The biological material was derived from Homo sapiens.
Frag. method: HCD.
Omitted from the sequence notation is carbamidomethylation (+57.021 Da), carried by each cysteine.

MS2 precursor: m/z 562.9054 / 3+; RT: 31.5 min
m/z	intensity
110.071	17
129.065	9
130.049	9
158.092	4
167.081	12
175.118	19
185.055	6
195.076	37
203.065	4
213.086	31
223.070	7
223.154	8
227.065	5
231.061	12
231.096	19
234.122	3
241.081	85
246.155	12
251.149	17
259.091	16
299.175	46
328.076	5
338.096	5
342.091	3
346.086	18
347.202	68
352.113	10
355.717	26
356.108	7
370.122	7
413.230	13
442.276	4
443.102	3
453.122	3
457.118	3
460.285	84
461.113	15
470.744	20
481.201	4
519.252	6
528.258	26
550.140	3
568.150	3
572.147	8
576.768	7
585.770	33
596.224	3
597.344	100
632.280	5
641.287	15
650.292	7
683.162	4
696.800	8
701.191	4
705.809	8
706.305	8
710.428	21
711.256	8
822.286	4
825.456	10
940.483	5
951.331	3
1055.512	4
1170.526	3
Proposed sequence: EEEEDDDDIHITAR (0.99)
Modifications: none
Molecular formula: C67H103N19O32
Theoretical neutral mass: 1685.7017 Da
Protein's organism: Homo sapiens
Neutral mass: 1685.694 Da
Explained peaks: 110.07 = H immonium, 158.09 = y1-NH3, 175.12 = y1, 203.07 = int. DD-CO, 223.15 = int. IH-CO, 231.06 = int. DD, 231.10 = a2, 241.08 = b2-H2O, 246.16 = y2, 251.15 = int. IH, 259.09 = b2, 299.18 = y5^2+, 346.09 = int. DDD, 347.20 = y3, 355.72 = y6^2+, 370.12 = b3-H2O, 413.23 = y7^2+, 442.28 = y4-H2O, 460.29 = y4, 461.11 = int. DDDD, 470.74 = y8^2+, 481.20 = int. DDIH, 519.25 = y9-H2O^2+, 528.26 = y9^2+, 576.77 = y10-H2O^2+, 585.77 = y10^2+, 597.34 = y5, 641.29 = y11-H2O^2+, 650.29 = y11^2+, 705.81 = y12-H2O^2+, 706.31 = y12-NH3^2+, 710.43 = y6, 825.46 = y7, 940.48 = y8, 1055.51 = y9, 1170.53 = y10